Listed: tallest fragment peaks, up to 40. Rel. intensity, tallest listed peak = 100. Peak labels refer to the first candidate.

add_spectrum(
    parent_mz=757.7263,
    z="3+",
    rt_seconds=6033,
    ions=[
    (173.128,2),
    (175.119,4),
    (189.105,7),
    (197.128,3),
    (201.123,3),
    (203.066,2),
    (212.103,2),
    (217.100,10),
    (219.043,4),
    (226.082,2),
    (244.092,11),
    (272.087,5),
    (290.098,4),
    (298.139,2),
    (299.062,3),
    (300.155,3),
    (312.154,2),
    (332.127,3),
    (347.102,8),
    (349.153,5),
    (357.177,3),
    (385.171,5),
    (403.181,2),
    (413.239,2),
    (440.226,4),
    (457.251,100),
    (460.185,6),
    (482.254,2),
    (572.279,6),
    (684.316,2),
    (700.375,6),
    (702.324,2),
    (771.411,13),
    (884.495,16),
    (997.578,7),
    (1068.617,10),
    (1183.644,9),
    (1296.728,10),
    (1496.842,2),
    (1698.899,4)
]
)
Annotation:
y1 +R	175.119
y4 +PNA	457.251
y5 +D	572.279
y6 +K	700.375
y7 +A	771.411
y8 +L	884.495
y9 +I	997.578
y10 +A	1068.617
y11 +D	1183.644
y12 +L	1296.728
y14 +SI	1496.842
y16 +SD	1698.899
b2 +IC	217.100
b3 +D	332.127
b4 +Q	460.185
y4-NH3	440.226
a2	189.105
int(IS-CO)	173.128
int(IS)	201.123
int(SD)	203.066
int(PN)	212.103
int(CD)	219.043
int(DQ)	244.092
int(SDS-H2O)	272.087
int(SDS)	290.098
int(LDA)	300.155
int(CDQ)	347.102
int(DQI)	357.177
int(ISDS)	403.181
int(ILDA)	413.239
Peptide call: ICDQISDSILDAILAKDPNAR
Reliability: 99%
PTMs: none
Elemental formula: C96H163N27O34S
Calculated mass: 2270.1576 Da
Precursor error: -0.3 ppm
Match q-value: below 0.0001
Source protein: S-adenosylmethionine synthase (metK, A0A0B6AEU3)
Position in protein: 21-41
Organism: Priestia megaterium
Observed mass: 2270.157 Da

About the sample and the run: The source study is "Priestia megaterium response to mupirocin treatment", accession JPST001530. Material from Priestia megaterium NBRC 15308 = ATCC 14581 was analysed. The study examines the expression of two isoleucyl-tRNA synthetase genes (ileS1, constitutive; ileS2, stress-induced and conferring mupirocin resistance) in Priestia megaterium. Cells were grown under control conditions and with mupirocin, and their proteomes were analysed. Sample details: strain: NBRC 15308 (ATCC 14581). Digestion protease: trypsin. Spectrometer: Q Exactive.